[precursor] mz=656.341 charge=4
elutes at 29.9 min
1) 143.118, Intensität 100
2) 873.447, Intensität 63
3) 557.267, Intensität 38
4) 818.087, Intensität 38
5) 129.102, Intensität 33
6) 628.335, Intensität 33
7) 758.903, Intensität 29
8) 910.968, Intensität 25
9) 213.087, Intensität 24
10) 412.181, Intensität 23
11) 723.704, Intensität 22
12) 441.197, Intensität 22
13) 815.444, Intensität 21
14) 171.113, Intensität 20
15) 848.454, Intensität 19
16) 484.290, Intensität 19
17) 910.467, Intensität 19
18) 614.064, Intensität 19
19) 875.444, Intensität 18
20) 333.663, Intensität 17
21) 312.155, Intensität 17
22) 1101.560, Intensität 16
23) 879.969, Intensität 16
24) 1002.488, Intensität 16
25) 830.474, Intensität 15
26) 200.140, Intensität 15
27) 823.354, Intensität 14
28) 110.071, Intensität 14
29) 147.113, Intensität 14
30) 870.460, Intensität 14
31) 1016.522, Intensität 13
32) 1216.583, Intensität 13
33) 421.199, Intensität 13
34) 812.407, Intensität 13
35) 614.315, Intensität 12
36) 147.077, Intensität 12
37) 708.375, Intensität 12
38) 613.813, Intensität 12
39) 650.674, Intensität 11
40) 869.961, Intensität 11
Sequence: GLPWHC[Propionamide]VELTEEQAKTLKVNQQ (weak, 40%)
Observed mass: 2621.335 Da
Peaks accounted for: {"110.071": "H immonium", "143.118": "a2", "147.077": "y1", "171.113": "b2", "421.199": "internal-PWH", "613.813": "y20++++", "614.064": "y20++++ 13C", "614.315": "y20++++ 13C2", "708.375": "y12++", "723.704": "y18+++", "758.903": "y13++", "815.444": "y14++", "818.087": "y20+++", "823.354": "internal-PWHC[Propionamide]VE", "830.474": "y7", "879.969": "y15++", "1016.522": "y17++"}

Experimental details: The sample is from Akkermansia muciniphila ATCC BAA-835. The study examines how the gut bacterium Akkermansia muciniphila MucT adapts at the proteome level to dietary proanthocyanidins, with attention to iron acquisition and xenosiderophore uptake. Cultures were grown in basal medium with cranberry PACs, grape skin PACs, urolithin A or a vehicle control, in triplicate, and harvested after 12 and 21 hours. Conditions of this sample: strain: MucT (ATCC BAA-835); material: cells; medium: basal medium; treatment: vehicle control; time: 12 h. Digestion protease: trypsin. Instrument: Orbitrap Exploris 480, HCD.